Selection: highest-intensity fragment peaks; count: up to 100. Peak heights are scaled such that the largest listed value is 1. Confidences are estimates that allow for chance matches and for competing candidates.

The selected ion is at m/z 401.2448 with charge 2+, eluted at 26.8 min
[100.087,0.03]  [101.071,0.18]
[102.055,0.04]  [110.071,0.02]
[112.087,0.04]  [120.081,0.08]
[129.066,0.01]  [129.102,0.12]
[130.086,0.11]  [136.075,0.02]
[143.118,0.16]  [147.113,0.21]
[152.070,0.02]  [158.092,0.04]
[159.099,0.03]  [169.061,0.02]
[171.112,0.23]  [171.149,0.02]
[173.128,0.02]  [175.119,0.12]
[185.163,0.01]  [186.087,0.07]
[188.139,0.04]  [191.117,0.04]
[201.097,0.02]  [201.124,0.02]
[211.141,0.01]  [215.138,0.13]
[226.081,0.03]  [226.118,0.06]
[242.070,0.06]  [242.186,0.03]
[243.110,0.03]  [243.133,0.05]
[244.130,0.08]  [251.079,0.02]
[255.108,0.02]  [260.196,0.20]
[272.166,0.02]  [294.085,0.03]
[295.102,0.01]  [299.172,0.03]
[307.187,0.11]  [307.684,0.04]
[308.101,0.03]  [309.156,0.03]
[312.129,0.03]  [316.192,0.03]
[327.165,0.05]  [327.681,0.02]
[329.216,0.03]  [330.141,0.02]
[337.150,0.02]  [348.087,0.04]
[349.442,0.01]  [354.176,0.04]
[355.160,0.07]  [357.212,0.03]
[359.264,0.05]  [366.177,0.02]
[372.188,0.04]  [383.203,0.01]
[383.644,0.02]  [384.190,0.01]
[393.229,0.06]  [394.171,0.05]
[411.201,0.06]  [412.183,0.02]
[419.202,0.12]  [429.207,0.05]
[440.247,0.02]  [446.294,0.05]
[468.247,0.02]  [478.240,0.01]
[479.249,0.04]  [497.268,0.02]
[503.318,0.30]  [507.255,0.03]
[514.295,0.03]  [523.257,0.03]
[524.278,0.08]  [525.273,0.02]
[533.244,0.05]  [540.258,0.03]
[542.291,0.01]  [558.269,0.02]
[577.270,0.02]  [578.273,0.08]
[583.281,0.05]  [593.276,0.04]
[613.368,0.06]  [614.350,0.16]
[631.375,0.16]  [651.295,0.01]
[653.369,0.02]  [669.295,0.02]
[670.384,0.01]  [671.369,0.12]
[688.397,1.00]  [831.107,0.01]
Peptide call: LGQGSVIK, probability 99%
Molecular formula: C35H64N10O11 | Calculated mass: 800.4756 Da | Precursor error: -0.7 ppm | Bonds covered: 7 of 7 | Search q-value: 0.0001 | Taxon: Marchantia polymorpha | Neutral mass: 800.475 Da
Fragment ions: {"101.071": "imm Q", "129.102": "y1-H2O", "130.086": "y1-NH3", "143.118": "a2", "147.113": "y1", "158.092": "int. GQ-CO", "171.112": "b2", "186.087": "int. GQ", "215.138": "y4-NH3(2+)", "226.118": "int. GSV-H2O", "242.186": "y2-H2O", "243.110": "int. GQG", "244.130": "int. GSV", "260.196": "y2", "299.172": "b3", "307.187": "y6-H2O(2+)", "316.192": "y6(2+)", "330.141": "int. GQGS", "357.212": "int. GSVI", "359.264": "y3", "372.188": "int. QGSV", "446.294": "y4", "503.318": "y5", "514.295": "a6", "524.278": "b6-H2O", "542.291": "b6", "613.368": "y6-H2O", "614.350": "y6-NH3", "631.375": "y6", "670.384": "y7-H2O", "671.369": "y7-NH3", "688.397": "y7"}

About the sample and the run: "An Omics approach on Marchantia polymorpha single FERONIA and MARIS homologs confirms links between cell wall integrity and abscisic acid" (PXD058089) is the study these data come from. The material is from Marchantia polymorpha. Sample details: run type: fraction series; material: thallus with rhizoids; pooled conditions: Tak-1, Tak-2, Mpfer-1, Mpmri-1; extract: strong cation exchange fractionation; fraction: SCX fraction 7. Proteins were cut into peptides with trypsin. The instrument was Q Exactive Plus, and the fragmentation method was HCD.